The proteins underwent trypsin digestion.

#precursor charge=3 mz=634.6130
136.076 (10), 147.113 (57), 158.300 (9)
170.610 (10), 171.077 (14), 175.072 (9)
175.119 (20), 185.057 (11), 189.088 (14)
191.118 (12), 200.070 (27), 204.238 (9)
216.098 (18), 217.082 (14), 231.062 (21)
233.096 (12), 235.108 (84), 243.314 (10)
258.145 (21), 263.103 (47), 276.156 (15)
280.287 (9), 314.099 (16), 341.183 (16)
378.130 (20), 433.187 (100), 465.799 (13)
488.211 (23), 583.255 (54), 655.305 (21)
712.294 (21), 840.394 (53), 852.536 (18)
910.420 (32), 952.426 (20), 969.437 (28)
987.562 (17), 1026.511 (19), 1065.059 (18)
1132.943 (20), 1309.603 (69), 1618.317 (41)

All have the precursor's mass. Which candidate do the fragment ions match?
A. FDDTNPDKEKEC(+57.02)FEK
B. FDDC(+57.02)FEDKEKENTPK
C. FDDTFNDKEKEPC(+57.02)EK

The answer is A, FDDTNPDKEKEC(+57.02)FEK. Matched b and y ion counts: 10 for A, 3 for B and 4 for C.

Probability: 0.99
What each peak is: 147.113 (y1); 189.088 (internal DT-28); 216.098 (internal TN); 217.082 (internal DT); 231.062 (internal DD); 235.108 (a2); 258.145 (y2-18); 263.103 (b2); 276.156 (y2); 341.183 (internal PDK); 378.130 (b3); 583.255 (y4); 655.305 (y10^2); 712.294 (y5); 840.394 (y6); 969.437 (y7); 1309.603 (y10)